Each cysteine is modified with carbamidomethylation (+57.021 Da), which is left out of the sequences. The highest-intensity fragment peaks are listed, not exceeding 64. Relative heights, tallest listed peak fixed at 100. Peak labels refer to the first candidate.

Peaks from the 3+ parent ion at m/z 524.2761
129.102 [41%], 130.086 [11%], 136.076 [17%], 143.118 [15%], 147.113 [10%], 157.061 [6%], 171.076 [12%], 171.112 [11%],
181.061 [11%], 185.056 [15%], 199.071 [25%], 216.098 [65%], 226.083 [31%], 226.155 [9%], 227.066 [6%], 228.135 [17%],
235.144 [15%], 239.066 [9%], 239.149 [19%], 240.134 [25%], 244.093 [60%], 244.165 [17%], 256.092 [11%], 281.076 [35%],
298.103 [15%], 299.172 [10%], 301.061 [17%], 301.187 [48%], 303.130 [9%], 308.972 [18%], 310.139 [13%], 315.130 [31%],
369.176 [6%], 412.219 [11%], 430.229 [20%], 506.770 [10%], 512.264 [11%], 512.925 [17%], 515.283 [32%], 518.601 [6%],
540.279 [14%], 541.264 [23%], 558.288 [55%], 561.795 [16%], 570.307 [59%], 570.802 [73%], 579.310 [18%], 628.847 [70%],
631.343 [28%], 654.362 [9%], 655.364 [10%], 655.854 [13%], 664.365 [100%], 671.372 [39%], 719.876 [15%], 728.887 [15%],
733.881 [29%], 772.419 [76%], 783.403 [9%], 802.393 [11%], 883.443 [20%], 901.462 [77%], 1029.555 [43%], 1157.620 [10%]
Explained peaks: [(147.11, "y1"), (244.17, "y2"), (301.19, "y3"), (430.23, "y4"), (558.29, "y5"), (671.37, "y6"), (772.42, "y7"), (901.46, "y8"), (1029.56, "y9"), (515.28, "y9++"), (1157.62, "y10"), (579.31, "y10++"), (628.85, "y11++"), (664.37, "y12++"), (728.89, "y13++"), (244.09, "b2"), (315.13, "b3"), (129.10, "y1-H2O"), (130.09, "y1-NH3"), (226.16, "y2-H2O"), (412.22, "y4-H2O"), (540.28, "y5-H2O"), (541.26, "y5-NH3"), (506.77, "y9-NH3++"), (570.31, "y10-H2O++"), (570.80, "y10-NH3++"), (655.36, "y12-H2O++"), (655.85, "y12-NH3++"), (719.88, "y13-H2O++"), (226.08, "b2-H2O"), (227.07, "b2-NH3"), (298.10, "b3-NH3"), (216.10, "a2"), (518.60, "parent-NH3+++"), (143.12, "internal AV-CO"), (171.11, "internal AV"), (228.14, "internal VQ"), (299.17, "internal AVQ")]
Top hit: NEAVQKETLQEGPK 99%
Modifications: none
Theoretical neutral mass: 1569.7999 Da
Cleavages seen: 13 of 13
Organism: Homo sapiens
Order not shown by the fragments: none

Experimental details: The sample was taken from Homo sapiens. Proteolysis: trypsin. The technique used to fragment the peptides was HCD.